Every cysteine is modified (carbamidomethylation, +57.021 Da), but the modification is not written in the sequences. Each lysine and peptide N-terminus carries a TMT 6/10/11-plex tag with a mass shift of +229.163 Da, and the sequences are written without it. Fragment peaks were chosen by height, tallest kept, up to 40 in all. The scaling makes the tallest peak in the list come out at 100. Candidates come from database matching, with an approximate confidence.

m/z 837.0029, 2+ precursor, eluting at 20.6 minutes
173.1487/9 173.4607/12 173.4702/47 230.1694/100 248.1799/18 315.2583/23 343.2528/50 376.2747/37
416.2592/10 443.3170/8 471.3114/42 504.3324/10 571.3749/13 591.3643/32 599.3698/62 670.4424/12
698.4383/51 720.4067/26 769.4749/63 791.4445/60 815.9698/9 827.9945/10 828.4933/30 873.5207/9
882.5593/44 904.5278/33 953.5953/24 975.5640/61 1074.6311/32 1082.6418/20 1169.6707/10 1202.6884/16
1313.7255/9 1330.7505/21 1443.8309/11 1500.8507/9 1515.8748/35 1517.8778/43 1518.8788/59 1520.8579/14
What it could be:
1. LQQVAIAESQK (confidence 99%)
Monoisotopic mass: 1671.9925 Da
Error: -0.8 ppm
Matched intensity: 76%
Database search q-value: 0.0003
Source protein: Mannan polymerase II complex ANP1 subunit-like protein (CTHT_0033960, G0S628)
Residues the ladder does not order: none
Ion assignments: 230.1694 (tag ion), 315.2583 (a1), 343.2528 (b1), 376.2747 (y1), 443.3170 (a2), 471.3114 (b2), 504.3324 (y2), 571.3749 (a3), 591.3643 (y3), 599.3698 (b3), 670.4424 (a4), 698.4383 (b4), 720.4067 (y4), 769.4749 (b5), 791.4445 (y5), 827.9945 (precursor-H2O++), 828.4933 (precursor-NH3++), 882.5593 (b6), 904.5278 (y6), 953.5953 (b7), 975.5640 (y7), 1074.6311 (y8), 1082.6418 (b8), 1169.6707 (b9), 1202.6884 (y9), 1313.7255 (y10-NH3), 1330.7505 (y10)

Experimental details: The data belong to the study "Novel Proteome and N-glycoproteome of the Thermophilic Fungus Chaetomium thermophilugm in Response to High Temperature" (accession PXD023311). Sample species: Thermochaetoides thermophila. Recorded for this sample: strain: CGMCC 3.17990; material: mycelium; medium: CCM medium; time: 3 days growth; temperature: 30, 50 and 55 °C mixed in one TMT set; fraction: 8. Cleaved with trypsin. Fragmentation by HCD; spectra measured on Q Exactive Plus.